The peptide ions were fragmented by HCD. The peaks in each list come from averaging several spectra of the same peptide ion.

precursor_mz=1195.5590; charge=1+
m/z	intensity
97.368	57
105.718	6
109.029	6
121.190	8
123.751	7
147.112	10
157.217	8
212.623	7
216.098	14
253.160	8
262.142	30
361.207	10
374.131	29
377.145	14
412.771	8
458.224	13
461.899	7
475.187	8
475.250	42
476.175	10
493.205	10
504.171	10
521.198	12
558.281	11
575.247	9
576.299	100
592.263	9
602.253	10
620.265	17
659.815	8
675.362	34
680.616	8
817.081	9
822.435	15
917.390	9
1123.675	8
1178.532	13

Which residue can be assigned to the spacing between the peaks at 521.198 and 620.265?
Spacing 99.067 -> valine (V), residue mass 99.068.

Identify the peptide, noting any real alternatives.
GSNDFVTNVDK
Probability correct: 99%

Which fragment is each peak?
576.299 y5 | 475.250 y4 | 675.362 y6 | 262.142 y2 | 374.131 b4 | 620.265 b6 | 822.435 y7 | 216.098 int(TN) | 377.145 int(NDF) | 1178.532 precursor-NH3 | 521.198 b5 | 558.281 y5-H2O | 504.171 b5-NH3 | 361.207 y3 | 602.253 b6-H2O | 147.112 y1 | 493.205 a5 | 917.390 b9-NH3 | 592.263 a6

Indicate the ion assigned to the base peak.
The ion y5 gives the peak at m/z 576.299; it corresponds to the last 5 residues (TNVDK), charge 1+.

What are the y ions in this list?
y1, y2, y3, y4, y5, y6 and y7.

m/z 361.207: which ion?
The peak at m/z 361.207 is assigned to y3, which represents the last 3 residues (VDK), charge 1+.

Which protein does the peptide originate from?
Nus factor SuhB (suhB, P0ADG4), residues 35 to 45.